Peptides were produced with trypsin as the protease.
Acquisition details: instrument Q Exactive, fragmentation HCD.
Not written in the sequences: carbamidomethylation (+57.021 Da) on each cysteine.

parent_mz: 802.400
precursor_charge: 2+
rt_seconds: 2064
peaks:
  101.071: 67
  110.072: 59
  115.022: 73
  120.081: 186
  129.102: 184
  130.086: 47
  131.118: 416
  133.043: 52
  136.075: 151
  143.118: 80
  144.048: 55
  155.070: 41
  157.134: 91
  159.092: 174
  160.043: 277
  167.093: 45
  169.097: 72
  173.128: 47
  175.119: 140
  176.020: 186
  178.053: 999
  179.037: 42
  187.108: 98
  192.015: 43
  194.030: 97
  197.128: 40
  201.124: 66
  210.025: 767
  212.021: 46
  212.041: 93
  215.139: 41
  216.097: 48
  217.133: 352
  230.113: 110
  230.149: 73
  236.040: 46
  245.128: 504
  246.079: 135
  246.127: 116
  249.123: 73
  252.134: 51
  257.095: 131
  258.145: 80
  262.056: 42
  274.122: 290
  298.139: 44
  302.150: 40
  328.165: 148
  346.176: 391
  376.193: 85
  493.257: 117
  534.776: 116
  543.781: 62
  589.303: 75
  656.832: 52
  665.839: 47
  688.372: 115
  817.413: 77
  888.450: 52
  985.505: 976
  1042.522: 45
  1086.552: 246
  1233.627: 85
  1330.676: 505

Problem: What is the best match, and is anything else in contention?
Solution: LCPFTPAEVNVSNR
Certainty: 99%

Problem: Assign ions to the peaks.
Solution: [(175.12, "y1"), (376.19, "y3"), (589.30, "y5"), (688.37, "y6"), (817.41, "y7"), (888.45, "y8"), (985.51, "y9"), (493.26, "y9(2+)"), (1086.55, "y10"), (543.78, "y10(2+)"), (1233.63, "y11"), (1330.68, "y12"), (665.84, "y12(2+)"), (274.12, "b2"), (534.78, "y10-H2O(2+)"), (656.83, "y12-H2O(2+)"), (246.13, "a2"), (298.14, "PAE internal"), (328.17, "PFT-H2O internal"), (346.18, "PFT internal"), (120.08, "immonium F"), (133.04, "immonium C(cam)")]

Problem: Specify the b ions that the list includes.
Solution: b2.

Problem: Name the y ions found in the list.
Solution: y1, y3, y5, y6, y7, y8, y9, y10, y11 and y12.